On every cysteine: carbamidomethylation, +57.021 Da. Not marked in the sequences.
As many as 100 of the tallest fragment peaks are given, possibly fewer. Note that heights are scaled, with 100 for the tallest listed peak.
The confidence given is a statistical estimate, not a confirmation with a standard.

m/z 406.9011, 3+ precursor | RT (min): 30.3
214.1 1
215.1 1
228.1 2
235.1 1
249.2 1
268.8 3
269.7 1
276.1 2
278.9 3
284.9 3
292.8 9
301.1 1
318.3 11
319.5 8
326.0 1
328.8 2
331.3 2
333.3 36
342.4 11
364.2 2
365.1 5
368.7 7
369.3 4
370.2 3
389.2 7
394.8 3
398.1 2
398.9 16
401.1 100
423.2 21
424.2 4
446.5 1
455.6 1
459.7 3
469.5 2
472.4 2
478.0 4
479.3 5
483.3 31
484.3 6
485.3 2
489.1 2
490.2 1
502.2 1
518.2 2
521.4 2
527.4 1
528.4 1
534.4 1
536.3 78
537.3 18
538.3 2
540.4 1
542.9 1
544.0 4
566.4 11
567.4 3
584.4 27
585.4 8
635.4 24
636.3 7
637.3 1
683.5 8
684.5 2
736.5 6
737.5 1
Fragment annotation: 423.2 is y3 +M[+15.9949]EK | 536.3 is y4 +L | 635.4 is y5 +V | 318.3 is y5(2+) | 736.5 is y6 +T | 368.7 is y6(2+) | 483.3 is b5 | 584.4 is b6 +T | 292.8 is b6(2+) | 683.5 is b7 +V | 342.4 is b7(2+) | 398.9 is b8(2+) +L | 566.4 is b6-H2O | 333.3 is b7-H2O(2+) | 401.1 is parent-H2O(3+) | 424.2 is y3 13C | 484.3 is b5 13C | 537.3 is y4 13C | 585.4 is b6 13C | 636.3 is y5 13C | 684.5 is b7 13C | 737.5 is y6 13C
Sequence: RGVGLTVLM[+15.9949]EK (prob. 0.99)
Formula: C52H95N15O16S | Theoretical neutral mass: 1217.6802 Da | Intensity explained: 81% | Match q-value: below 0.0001 | Residues whose order the peaks leave open: R1-L5, M9-K11

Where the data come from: The biological source of the sample is Cutibacterium granulosum DSM 20700. enzyme=trypsin. Spectra were recorded on Orbitrap Fusion Lumos using CID fragmentation. Fragments were measured at unit resolution, so match them within 0.5 m/z.